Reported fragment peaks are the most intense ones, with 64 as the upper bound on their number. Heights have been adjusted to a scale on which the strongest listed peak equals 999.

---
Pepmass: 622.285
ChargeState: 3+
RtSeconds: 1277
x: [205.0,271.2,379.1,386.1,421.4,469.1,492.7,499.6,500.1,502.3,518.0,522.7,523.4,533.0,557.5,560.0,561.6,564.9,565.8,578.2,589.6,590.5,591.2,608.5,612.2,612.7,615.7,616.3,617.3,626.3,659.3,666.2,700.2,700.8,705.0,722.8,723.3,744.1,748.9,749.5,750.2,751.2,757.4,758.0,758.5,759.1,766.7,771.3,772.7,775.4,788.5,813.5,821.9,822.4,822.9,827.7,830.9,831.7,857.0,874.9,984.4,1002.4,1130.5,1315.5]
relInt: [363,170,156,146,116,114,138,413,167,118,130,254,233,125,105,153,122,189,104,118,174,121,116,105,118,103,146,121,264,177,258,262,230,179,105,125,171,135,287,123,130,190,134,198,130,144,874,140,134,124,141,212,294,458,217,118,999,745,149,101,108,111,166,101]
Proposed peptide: GFESNEREQEQQQQK
Confidence in the match: very strong, 99%
Could also be: -
Modifications: none; Backbone bonds with an ion: 7 of 14; From protein: BRI1 kinase inhibitor 1 (BKI1, Q9FMZ0); Protein positions: 181-195; Measured neutral mass: 1863.833 Da; Stretches of unproven order: G1-F2, E6-R7, E8-Q9, Q11-K15
Fragment matches: 205.0 is b2+, 421.4 is b4+, 523.4 is y8++, 659.3 is y5+, 666.2 is y10++, 722.8 is y11++ or b12-H2O++, 766.7 is y12++, 788.5 is y6+, 830.9 is y13++

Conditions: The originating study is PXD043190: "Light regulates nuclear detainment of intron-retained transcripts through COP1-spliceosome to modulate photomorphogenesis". Sample origin: Arabidopsis thaliana. The proteins had been digested by trypsin. Acquired on Orbitrap Fusion with HCD. Expect fragment mass errors of up to 0.5 m/z.